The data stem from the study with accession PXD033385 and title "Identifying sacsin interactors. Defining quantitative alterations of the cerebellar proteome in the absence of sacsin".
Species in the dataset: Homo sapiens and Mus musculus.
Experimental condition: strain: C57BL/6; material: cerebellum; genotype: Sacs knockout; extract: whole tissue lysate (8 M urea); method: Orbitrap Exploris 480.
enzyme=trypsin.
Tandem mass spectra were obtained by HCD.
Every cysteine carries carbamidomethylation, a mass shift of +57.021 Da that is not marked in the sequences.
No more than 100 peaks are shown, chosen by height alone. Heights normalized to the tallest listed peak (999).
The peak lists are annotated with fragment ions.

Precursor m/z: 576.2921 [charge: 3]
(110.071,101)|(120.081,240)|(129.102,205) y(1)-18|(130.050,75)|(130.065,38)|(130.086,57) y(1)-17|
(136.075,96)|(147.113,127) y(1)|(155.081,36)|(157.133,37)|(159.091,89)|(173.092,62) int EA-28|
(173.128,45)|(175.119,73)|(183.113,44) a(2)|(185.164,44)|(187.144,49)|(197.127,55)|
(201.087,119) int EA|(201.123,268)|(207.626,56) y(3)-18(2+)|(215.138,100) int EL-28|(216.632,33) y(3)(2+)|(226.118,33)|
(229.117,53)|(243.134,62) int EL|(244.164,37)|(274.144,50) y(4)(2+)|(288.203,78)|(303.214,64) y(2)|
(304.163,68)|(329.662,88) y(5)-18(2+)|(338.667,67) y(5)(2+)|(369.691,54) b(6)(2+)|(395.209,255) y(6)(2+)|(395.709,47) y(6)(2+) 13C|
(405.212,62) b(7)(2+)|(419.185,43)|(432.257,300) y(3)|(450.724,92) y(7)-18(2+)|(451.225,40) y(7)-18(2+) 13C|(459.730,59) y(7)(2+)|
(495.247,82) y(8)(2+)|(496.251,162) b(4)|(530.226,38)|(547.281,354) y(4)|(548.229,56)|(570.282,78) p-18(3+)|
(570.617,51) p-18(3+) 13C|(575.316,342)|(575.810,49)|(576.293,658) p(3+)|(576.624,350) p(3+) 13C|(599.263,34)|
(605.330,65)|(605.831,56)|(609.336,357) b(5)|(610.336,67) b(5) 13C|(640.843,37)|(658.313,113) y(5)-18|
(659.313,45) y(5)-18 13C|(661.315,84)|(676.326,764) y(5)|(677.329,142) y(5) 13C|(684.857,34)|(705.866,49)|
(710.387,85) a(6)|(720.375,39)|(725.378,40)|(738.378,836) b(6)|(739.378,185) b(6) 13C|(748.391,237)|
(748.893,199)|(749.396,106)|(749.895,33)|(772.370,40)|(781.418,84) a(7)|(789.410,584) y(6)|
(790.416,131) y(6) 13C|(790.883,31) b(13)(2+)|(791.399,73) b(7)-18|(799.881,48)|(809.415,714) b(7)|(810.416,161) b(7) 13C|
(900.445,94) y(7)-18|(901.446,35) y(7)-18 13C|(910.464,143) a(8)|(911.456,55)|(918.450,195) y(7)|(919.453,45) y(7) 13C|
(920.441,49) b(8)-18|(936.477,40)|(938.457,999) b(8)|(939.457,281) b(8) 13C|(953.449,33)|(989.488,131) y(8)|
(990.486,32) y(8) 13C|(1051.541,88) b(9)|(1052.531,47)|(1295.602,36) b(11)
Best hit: [Gln->pyro-Glu]-QVRELEAELEDERK
Probability correct: 99%
Monoisotopic mass: 1725.8533 Da
Precursor mass error: +0.7 ppm
Matched intensity: 76%
Neutral mass: 1725.854 Da
Order taken from the database: Q1-E4